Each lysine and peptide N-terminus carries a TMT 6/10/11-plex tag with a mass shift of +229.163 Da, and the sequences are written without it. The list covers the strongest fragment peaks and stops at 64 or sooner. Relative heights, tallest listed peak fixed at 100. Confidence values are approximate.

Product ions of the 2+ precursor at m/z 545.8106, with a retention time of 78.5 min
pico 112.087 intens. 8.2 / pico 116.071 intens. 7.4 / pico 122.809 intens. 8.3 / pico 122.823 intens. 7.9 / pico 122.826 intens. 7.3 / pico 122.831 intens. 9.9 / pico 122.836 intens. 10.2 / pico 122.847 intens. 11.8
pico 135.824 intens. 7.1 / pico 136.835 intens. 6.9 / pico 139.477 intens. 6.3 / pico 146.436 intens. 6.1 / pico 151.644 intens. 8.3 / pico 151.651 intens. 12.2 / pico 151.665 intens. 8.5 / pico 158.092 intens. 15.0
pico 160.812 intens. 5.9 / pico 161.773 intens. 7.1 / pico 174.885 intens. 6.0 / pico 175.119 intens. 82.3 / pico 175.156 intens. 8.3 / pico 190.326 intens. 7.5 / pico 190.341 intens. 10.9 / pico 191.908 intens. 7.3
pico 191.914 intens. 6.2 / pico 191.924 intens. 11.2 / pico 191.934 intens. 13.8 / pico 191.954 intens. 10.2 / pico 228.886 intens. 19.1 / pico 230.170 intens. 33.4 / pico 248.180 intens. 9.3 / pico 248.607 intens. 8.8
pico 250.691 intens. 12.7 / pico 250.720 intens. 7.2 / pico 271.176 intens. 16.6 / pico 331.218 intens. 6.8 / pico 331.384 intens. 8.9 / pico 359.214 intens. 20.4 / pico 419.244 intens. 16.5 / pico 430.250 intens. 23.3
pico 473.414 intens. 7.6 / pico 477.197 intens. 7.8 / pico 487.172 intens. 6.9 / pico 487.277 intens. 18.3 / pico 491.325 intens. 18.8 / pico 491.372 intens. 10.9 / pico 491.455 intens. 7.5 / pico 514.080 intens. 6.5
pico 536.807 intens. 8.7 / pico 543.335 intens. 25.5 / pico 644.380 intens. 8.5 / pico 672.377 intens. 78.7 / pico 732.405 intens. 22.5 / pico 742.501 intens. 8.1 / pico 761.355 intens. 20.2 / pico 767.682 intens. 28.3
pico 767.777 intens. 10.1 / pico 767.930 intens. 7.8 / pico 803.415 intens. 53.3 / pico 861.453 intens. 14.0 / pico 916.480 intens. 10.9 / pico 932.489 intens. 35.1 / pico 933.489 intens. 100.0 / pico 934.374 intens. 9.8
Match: EAIEMIR
Match confidence: 0.95
PTMs: only the fixed ones; Intensity explained: 41%; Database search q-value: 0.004
What each peak is: imm R-NH3 at 112.087, y1-NH3 at 158.092, y1 at 175.119, tag ion at 230.170, y2-NH3 at 271.176, a1 at 331.218, b1 at 359.214, y3 at 419.244, b2 at 430.250, precursor-H2O^2 at 536.807, b3 at 543.335, a4 at 644.380, b4 at 672.377, y6 at 732.405, b5 at 803.415

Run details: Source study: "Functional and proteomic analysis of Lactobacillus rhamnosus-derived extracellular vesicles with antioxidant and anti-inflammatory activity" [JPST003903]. Sample species: Lacticaseibacillus rhamnosus. Experimental condition: strain: BS-Pro-8 (KCTC 15876BP); material: bacterial vesicles (extracellular vesicles and cell-derived vesicles, pooled); method: TMT 6-plex, nano-LC C18, Orbitrap Exploris 480; tmt channels: extracellular vesicles and cell-derived vesicles. The protease here was trypsin. Fragmentation = HCD.